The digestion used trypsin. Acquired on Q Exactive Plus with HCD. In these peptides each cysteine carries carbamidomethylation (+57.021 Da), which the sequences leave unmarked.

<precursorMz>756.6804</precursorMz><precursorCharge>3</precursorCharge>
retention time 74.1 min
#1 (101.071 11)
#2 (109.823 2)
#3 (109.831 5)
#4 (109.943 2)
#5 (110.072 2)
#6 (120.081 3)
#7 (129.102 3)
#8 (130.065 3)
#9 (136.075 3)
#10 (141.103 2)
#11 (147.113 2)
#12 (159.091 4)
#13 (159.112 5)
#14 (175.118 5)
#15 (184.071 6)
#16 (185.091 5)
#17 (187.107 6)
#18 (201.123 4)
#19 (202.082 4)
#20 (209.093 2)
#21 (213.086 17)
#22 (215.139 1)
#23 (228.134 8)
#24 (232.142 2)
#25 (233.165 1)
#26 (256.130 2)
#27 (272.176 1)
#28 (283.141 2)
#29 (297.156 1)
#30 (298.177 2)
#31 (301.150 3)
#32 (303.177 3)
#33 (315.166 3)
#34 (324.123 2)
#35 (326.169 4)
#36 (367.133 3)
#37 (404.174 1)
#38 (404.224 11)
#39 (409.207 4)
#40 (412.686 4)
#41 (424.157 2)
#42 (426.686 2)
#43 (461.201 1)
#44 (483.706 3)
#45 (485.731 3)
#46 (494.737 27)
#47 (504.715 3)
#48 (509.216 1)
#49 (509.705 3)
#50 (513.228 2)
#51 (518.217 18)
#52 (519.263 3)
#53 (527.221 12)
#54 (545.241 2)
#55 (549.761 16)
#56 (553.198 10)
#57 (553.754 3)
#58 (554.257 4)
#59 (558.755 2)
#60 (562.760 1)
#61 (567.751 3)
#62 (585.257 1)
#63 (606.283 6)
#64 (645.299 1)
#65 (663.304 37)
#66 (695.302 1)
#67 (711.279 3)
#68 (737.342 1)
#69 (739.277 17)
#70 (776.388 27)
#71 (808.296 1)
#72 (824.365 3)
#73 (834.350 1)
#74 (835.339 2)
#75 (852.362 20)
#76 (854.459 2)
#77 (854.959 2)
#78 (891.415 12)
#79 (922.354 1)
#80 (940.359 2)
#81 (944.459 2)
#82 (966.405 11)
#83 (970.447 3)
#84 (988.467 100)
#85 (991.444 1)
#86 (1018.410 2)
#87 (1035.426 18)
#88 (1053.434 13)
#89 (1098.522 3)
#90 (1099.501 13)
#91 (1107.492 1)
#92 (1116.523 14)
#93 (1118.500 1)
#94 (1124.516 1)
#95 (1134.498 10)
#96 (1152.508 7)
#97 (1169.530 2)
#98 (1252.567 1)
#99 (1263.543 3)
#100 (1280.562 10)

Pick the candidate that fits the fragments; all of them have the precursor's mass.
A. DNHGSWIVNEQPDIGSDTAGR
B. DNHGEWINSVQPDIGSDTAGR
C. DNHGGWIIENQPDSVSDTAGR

Selected: B, DNHGEWINSVQPDIGSDTAGR.

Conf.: near certain, 99%
Assigned peaks: 175.118 -> y1, 232.142 -> y2, 303.177 -> y3, 404.224 -> y4, 606.283 -> y6, 663.304 -> y7, 776.388 -> y8, 891.415 -> y9, 988.467 -> y10, 494.737 -> y10++, 1116.523 -> y11, 367.133 -> b3, 184.071 -> b3++, 424.157 -> b4, 553.198 -> b5, 739.277 -> b6, 852.362 -> b7, 426.686 -> b7++, 966.405 -> b8, 483.706 -> b8++, 1053.434 -> b9, 527.221 -> b9++, 1152.508 -> b10, 1280.562 -> b11, 645.299 -> y7-H2O, 485.731 -> y10-H2O++, 1098.522 -> y11-H2O, 1099.501 -> y11-NH3, 549.761 -> y11-H2O++, 834.350 -> b7-H2O, 835.339 -> b7-NH3, 1035.426 -> b9-H2O, 518.217 -> b9-H2O++, 1134.498 -> b10-H2O, 567.751 -> b10-H2O++, 1263.543 -> b11-NH3, 202.082 -> a2, 711.279 -> a6, 824.365 -> a7, 1124.516 -> a10, 1252.567 -> a11, 159.112 -> internal-SV-CO, 185.091 -> internal-PD-CO, 187.107 -> internal-SV, 213.086 -> internal-PD, 228.134 -> internal-IN, 283.141 -> internal-NSV-H2O, 297.156 -> internal-INS-H2O, 301.150 -> internal-NSV, 315.166 -> internal-INS, 326.169 -> internal-PDI, 101.071 -> Imm-Q, 110.072 -> Imm-H, 159.091 -> Imm-W